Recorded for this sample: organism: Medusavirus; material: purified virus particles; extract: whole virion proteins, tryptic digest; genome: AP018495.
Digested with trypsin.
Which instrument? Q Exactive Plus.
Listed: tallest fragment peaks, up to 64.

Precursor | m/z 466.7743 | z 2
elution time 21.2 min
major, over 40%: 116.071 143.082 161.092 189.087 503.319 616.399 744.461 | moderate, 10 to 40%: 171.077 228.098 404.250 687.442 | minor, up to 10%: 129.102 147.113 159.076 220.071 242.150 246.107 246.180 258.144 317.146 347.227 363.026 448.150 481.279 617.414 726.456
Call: STGAIVGTVK
Assignment confidence: 99%
Lower-ranked matches: -
Calculated mass: 931.5338 Da
Mass error: +0.2 ppm
Share of listed intensity explained: 74%
Bonds covered: 8 of 9
Measured neutral mass: 931.534 Da
Interpreted peaks:
y8: 744.461
a2: 161.092
y5: 503.319
b2: 189.087
y6: 616.399
y4: 404.250
b2-H2O: 171.077
b3-H2O: 228.098
y7: 687.442
internal GAI: 242.150
y2: 246.180
b3: 246.107
b4: 317.146
y3: 347.227
y8-H2O: 726.456
internal TG: 159.076
y1-H2O: 129.102
y1: 147.113
internal VGT: 258.144